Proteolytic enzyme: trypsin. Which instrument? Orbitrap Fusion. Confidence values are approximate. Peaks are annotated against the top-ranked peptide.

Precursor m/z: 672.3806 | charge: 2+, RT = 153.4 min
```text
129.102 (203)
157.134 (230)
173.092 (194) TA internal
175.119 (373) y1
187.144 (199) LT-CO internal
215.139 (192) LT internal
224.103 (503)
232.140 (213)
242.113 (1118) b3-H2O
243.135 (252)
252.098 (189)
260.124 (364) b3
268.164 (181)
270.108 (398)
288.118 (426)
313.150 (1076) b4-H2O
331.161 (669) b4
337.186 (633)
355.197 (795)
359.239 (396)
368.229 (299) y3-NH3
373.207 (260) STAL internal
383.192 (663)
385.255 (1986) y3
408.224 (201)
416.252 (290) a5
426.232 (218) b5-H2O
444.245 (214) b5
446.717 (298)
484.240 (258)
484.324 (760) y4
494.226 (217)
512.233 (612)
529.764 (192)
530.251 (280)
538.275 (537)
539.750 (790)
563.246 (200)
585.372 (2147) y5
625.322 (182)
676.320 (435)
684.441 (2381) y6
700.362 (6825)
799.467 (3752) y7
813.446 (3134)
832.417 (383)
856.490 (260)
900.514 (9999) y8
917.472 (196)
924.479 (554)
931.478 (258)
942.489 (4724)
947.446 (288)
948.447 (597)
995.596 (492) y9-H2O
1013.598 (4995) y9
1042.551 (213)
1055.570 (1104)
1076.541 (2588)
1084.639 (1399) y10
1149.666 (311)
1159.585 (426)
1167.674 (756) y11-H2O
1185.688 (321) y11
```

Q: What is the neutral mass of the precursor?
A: 1342.747 Da, calculated as (m/z − 1.00728) × 2.

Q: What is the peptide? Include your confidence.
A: ASTALTDVTVPIR
Match confidence: very strong